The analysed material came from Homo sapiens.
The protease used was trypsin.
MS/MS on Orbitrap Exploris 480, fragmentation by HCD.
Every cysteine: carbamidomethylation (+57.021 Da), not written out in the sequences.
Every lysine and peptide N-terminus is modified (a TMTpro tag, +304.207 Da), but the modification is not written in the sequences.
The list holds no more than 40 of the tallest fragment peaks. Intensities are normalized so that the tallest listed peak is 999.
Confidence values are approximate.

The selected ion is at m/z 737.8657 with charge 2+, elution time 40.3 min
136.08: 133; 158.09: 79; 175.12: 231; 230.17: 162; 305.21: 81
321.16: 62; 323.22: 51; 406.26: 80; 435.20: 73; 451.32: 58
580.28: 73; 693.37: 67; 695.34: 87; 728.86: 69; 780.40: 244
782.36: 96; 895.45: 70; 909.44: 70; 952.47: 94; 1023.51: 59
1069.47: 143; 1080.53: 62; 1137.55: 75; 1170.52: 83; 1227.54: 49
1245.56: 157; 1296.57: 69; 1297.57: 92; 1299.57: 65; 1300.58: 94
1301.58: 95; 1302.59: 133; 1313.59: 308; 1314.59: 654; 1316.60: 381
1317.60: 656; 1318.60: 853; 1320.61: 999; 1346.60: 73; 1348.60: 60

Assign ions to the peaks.
Imm-Y	136.08
y1-NH3	158.09
y1	175.12
tag ion	305.21
y2-NH3	321.16
b1	406.26
y4-NH3	435.20
y6	580.28
y7	693.37
b3	695.34
parent-H2O^2	728.86
y8	780.40
b4	782.36
b5	895.45
y9	909.44
b6	952.47
b7	1023.51
y10	1069.47
b8	1080.53
b9	1137.55

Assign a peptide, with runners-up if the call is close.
{"TCESLGAGGYR": 0.99}

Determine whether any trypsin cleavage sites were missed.
None were missed.

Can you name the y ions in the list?
y1, y6, y7, y8, y9 and y10.

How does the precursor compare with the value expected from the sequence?
The theoretical value, m/z 737.8676, yields a relative error of -2.6 ppm.